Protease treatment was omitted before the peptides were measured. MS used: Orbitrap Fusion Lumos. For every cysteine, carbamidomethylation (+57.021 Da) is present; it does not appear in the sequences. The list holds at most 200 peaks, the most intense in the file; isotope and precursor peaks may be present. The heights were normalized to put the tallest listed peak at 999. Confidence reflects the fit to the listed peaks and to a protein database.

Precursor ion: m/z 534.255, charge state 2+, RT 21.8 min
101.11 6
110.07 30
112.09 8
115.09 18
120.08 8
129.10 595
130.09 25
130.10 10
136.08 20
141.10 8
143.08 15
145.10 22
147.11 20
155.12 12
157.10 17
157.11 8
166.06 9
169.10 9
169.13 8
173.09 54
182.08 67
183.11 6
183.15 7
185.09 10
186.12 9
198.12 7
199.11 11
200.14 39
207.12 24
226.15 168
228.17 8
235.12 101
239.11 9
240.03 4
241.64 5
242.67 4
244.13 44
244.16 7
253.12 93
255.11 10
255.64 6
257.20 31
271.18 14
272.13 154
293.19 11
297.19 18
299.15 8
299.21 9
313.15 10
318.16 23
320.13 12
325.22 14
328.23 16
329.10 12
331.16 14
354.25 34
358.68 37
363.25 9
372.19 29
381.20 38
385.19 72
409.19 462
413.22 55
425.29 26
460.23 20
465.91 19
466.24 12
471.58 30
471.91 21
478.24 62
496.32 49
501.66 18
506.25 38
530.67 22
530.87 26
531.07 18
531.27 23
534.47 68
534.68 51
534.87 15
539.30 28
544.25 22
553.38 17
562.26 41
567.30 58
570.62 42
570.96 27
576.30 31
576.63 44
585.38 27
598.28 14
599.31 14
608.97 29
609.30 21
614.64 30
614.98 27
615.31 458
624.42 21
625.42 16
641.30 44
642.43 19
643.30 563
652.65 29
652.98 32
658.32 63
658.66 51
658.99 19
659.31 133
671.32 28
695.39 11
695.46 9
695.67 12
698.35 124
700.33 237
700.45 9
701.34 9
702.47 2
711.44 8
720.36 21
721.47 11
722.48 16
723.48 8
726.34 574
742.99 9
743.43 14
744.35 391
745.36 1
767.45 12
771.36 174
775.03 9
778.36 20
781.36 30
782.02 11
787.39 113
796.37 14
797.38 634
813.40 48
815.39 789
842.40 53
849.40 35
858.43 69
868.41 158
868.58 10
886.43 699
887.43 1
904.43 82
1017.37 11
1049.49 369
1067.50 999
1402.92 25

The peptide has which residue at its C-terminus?
Y = tyrosine.

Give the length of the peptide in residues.
Its length is 9 residues.

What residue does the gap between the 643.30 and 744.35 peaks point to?
A gap of 101.05 fits threonine (T), residue mass 101.05.

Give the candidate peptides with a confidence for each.
RDHPHTAAY
ID confidence: 99%
Other candidates: none in contention

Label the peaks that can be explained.
immonium H 110.07, immonium R-NH3 112.09, AA-CO internal 115.09, immonium Y 136.08, AA internal 143.08, TA-CO internal 145.10, TA internal 173.09, y(1) 182.08, HP-CO internal 207.12, HP internal 235.12, HT internal 239.11, TAA internal 244.13, y(2) 253.12, b(2)-NH3 255.11, b(2) 272.13, b(5)-H2O^2 313.15, a(3) 381.20, b(3) 409.19, PHTAA internal 478.24, b(4) 506.25, y(5)-H2O 544.25, y(5) 562.26, a(5) 615.31, y(6)-H2O 641.30, b(5) 643.30, y(6) 659.31, b(6)-H2O 726.34, b(6) 744.35, b(6) iso1 745.36, y(7)-H2O 778.36, a(7) 787.39, y(7) 796.37, b(7)-H2O 797.38, b(7) 815.39, a(8) 858.43, b(8)-H2O 868.41, b(8) 886.43, b(8) iso1 887.43, precursor 1067.50

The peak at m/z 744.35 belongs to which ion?
m/z 744.35, ion b(6), the first 6 residues (RDHPHT), charge 1+.

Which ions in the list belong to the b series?
b2, b3, b4, b5, b6, b7 and b8.

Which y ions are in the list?
y1, y2, y5, y6 and y7.

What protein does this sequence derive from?
Putative peptidyl-tRNA hydrolase PTRHD1 (PTRHD1, Q6GMV3, Homo sapiens), residues 63 to 71.